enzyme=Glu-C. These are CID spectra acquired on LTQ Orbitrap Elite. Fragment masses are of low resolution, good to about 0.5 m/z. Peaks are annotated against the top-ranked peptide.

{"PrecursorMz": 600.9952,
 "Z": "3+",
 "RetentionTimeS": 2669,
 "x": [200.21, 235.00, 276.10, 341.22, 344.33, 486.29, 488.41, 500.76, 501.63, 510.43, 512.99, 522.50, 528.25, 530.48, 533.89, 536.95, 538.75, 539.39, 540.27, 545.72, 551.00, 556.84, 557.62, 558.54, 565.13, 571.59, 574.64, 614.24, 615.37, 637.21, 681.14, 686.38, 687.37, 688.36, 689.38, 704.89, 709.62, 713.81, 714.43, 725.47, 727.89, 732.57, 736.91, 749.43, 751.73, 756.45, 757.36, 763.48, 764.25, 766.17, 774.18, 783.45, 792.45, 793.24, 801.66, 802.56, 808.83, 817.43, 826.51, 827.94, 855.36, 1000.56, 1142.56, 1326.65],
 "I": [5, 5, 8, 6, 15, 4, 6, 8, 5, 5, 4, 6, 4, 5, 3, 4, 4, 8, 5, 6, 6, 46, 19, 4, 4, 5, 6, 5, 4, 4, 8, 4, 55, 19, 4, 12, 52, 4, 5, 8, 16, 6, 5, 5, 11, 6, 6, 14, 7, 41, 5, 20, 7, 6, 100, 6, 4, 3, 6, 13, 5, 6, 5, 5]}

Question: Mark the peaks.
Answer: 276.10 -> y2 +KE, 488.41 -> y4 +LV, 1000.56 -> y9, 500.76 -> y9^2, 681.14 -> y13^2, 709.62 -> y14^2 +G, 766.17 -> y15^2 +I, 801.66 -> y16^2 +A, 200.21 -> b2 +AK, 528.25 -> b6, 713.81 -> b15^2, 763.48 -> b16^2 +V, 827.94 -> b17^2 +K, 686.38 -> y6-H2O, 687.37 -> y6-NH3, 783.45 -> b9-H2O, 704.89 -> b15-H2O^2, 688.36 -> y6-NH3 isotope

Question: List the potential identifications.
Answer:
1) AKAIGSGSEPAKSELVKE - almost certain

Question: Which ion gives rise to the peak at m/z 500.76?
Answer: The ion y9^2 accounts for m/z 500.76: the last 9 residues (PAKSELVKE), charge 2+.

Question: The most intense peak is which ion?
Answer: Ion: y16^2. m/z: 801.66. Corresponds to the last 16 residues (AIGSGSEPAKSELVKE), charge 2+.

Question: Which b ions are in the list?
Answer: b2, b6, b15, b16 and b17.

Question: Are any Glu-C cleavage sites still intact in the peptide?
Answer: 1 missed, following E14.